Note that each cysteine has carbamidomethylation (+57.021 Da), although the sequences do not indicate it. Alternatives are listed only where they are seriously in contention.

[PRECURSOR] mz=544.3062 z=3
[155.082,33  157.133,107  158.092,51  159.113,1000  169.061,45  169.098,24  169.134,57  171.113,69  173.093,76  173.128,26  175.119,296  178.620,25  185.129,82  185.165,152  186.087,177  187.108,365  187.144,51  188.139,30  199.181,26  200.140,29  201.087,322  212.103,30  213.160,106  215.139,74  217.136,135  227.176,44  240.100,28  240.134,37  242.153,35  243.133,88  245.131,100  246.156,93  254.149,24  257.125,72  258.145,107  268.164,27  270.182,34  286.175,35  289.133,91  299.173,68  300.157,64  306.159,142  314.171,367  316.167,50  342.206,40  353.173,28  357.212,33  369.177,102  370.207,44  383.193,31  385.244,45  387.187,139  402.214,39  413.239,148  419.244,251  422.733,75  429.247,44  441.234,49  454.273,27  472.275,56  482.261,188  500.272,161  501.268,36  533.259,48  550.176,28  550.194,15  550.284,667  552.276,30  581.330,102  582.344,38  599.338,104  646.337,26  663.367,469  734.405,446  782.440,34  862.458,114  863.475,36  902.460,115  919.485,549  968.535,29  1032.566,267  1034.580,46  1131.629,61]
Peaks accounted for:
175.119  y_1 +R
306.159  y_2 +M
419.244  y_3 +L
550.284  y_4 +M
663.367  y_5 +I
734.405  y_6 +A
862.458  y_7 +Q
919.485  y_8 +G
1032.566  y_9 +I
1131.629  y_10 +V
187.108  b_2 +SV
258.145  b_3 +A
387.187  b_4 +E
500.272  b_5 +L
599.338  b_6 +V
968.535  b_10
158.092  y_1-NH3
289.133  y_2-NH3
402.214  y_3-NH3
533.259  y_4-NH3
646.337  y_5-NH3
902.460  y_8-NH3
169.098  b_2-H2O
240.134  b_3-H2O
369.177  b_4-H2O
482.261  b_5-H2O
581.330  b_6-H2O
159.113  a_2
472.275  a_5
157.133  internal-AI-CO
171.113  internal-VA
173.093  internal-AE-CO
185.129  internal-AI
185.165  internal-LV-CO
186.087  internal-GQ
201.087  internal-AE
213.160  internal-LV
215.139  internal-EL-CO
217.136  internal-IM-CO
243.133  internal-EL
245.131  internal-IM
257.125  internal-GQA
270.182  internal-VIG
299.173  internal-IGQ
300.157  internal-VAE
314.171  internal-AEL
316.167  internal-AIM
370.207  internal-IGQA
413.239  internal-VAEL
Rank 1: SVAELVIGQAIMLMR (very high)
Error: +1.3 ppm
Intensity explained: 87%
Cleavages seen: 13 of 14
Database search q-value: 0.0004
Precursor neutral mass: 1629.897 Da
Order not shown by the fragments: S1-V2

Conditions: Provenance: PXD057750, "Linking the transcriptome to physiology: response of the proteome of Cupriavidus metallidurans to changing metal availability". The origin of the sample is Cupriavidus metallidurans CH34. Cupriavidus metallidurans CH34 and its plasmid-free derivative AE104 were challenged with a toxic metal mix or starved of metals with EDTA and compared with untreated controls. Label-free bottom-up proteomics measured the proteome changes after 3 hours (1.5 cell duplications), in soluble and membrane fractions. Enzyme: trypsin. Fragmentation: HCD; instrument: Orbitrap Exploris 480.